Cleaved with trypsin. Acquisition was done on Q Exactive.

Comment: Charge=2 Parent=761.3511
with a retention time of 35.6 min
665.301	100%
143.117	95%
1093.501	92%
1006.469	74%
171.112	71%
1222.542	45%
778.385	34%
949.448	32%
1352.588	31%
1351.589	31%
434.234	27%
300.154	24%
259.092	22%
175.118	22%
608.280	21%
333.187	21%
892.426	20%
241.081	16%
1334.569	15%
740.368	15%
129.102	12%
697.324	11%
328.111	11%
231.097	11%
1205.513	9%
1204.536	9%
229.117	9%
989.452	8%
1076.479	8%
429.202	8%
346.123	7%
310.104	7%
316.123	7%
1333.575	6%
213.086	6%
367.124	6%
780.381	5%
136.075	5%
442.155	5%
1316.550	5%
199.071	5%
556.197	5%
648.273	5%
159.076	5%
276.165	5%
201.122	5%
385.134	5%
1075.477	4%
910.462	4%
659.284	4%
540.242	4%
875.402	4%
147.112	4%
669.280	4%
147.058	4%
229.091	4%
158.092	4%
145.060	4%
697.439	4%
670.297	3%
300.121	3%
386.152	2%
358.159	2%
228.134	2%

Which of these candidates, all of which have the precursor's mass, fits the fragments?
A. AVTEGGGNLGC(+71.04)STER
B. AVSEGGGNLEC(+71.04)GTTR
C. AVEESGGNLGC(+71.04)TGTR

The answer is C.

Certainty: probable
Labelled peaks:
| m/z | ion |
|---|---|
| 143.117 | a(2) |
| 145.060 | SG internal |
| 158.092 | y(1)-NH3 |
| 159.076 | TG internal |
| 171.112 | b(2) |
| 175.118 | y(1) |
| 201.122 | VE-CO internal |
| 228.134 | NL internal |
| 229.091 | GGN internal |
| 229.117 | VE internal |
| 231.097 | EE-CO internal |
| 241.081 | EE-H2O internal |
| 259.092 | EE internal |
| 276.165 | y(2) |
| 300.154 | b(3) |
| 316.123 | SGGN internal |
| 328.111 | EES-H2O internal |
| 333.187 | y(3) |
| 346.123 | EES internal |
| 358.159 | VEE internal |
| 434.234 | y(4) |
| 608.280 | y(5) |
| 648.273 | y(6)-NH3 |
| 665.301 | y(6) |
| 778.385 | y(7) |
| 875.402 | y(8)-NH3 |
| 892.426 | y(8) |
| 949.448 | y(9) |
| 989.452 | y(10)-NH3 |
| 1006.469 | y(10) |
| 1076.479 | y(11)-NH3 |
| 1093.501 | y(11) |
| 1204.536 | y(12)-H2O |
| 1205.513 | y(12)-NH3 |
| 1222.542 | y(12) |
| 1333.575 | y(13)-H2O |
| 1334.569 | y(13)-NH3 |
| 1351.589 | y(13) |
| 1352.588 | y(13) iso1 |